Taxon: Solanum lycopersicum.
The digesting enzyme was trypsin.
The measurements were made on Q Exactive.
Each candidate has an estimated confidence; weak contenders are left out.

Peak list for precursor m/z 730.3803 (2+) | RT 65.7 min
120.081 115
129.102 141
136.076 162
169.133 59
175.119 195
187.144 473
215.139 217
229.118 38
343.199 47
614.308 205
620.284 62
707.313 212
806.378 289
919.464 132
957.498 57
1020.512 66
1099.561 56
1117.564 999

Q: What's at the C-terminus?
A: R, that is, arginine.

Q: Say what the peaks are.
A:
175.119,y1
620.284,y5
707.313,y6
806.378,y7
919.464,y8
1020.512,y9
1117.564,y10
215.139,b2
343.199,b3
1099.561,y10-H2O
614.308,y11-H2O++
187.144,a2

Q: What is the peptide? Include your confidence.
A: TLQPTIVSGSWDR, probability 99%

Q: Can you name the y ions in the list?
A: y1, y5, y6, y7, y8, y9 and y10.